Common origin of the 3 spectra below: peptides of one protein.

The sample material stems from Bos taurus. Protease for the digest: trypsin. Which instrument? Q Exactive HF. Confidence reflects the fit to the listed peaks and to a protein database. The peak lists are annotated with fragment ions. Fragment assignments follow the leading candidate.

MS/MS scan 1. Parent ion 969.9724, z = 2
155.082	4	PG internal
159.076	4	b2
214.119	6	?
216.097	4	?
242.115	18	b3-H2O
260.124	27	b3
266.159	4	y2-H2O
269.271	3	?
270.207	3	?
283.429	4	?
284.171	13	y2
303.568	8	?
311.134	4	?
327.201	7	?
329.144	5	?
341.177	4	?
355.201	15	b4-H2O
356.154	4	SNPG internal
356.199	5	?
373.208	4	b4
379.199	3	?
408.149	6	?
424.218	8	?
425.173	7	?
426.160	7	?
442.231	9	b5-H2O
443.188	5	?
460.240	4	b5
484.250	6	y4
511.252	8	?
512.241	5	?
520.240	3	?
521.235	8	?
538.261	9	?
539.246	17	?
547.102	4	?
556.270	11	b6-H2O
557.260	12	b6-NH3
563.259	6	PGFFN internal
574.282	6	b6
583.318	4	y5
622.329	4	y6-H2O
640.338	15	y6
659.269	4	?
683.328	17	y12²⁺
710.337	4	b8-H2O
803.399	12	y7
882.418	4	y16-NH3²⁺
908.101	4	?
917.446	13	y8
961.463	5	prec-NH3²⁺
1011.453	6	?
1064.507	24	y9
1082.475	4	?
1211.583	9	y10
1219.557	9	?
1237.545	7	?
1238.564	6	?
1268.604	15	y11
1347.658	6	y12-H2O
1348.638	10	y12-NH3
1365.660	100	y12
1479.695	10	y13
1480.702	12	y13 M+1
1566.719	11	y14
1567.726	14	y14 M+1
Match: TGTLSNPGFFNYGVEAHK
Conf.: 99%
Other contenders: n/a

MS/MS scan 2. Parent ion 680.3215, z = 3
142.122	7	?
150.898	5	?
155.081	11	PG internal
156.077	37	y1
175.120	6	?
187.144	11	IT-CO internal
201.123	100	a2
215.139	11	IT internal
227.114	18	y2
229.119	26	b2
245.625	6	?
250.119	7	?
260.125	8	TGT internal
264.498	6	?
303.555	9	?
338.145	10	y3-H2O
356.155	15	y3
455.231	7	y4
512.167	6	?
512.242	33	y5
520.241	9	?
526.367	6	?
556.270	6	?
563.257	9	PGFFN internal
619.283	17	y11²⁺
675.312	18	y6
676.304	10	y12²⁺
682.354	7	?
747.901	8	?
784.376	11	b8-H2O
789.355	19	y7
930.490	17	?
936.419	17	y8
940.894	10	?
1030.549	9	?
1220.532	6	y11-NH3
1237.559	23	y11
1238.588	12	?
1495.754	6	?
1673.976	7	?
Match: DITGTLSNPGFFNYGVEAH
Conf.: 99%
Other contenders: n/a

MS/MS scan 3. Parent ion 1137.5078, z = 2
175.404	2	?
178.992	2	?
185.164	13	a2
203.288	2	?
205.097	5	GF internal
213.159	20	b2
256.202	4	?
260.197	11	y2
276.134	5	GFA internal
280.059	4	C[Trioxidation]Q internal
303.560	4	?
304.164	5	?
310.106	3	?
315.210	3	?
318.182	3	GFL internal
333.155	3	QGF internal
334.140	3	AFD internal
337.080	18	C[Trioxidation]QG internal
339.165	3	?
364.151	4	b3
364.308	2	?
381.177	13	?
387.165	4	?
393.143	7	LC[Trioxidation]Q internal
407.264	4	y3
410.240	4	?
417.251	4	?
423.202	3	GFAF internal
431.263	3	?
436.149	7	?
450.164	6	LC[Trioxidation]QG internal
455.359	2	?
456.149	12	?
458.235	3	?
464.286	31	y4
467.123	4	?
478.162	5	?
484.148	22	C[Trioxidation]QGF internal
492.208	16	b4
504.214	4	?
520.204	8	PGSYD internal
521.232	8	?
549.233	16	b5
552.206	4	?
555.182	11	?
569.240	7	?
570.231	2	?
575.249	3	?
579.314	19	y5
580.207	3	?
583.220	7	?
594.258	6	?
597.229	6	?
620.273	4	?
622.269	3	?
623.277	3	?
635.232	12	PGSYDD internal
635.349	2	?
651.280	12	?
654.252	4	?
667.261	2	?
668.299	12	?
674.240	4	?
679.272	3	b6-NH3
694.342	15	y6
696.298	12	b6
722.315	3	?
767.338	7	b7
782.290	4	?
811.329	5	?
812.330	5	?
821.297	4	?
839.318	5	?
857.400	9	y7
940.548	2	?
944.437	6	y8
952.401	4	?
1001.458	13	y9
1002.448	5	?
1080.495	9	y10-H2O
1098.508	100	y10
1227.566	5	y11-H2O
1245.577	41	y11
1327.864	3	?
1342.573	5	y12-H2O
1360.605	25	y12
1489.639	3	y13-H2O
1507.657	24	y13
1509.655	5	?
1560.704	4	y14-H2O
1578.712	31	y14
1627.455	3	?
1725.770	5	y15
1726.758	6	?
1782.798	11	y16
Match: VLC[Trioxidation]QGFAFDFPGSYDDGFLK
Conf.: 90%
Other contenders: n/a

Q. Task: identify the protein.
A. Ribosyldihydronicotinamide dehydrogenase [quinone] (NQO2, Q3SZT2).

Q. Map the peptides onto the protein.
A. DITGTLSNPGFFNYGVEAH (55-73), TGTLSNPGFFNYGVEAHK (57-74), VLCQGFAFDFPGSYDDGFLK (120-139).

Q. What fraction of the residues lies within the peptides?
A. The protein has 231 residues and they cover 40 of them (17%).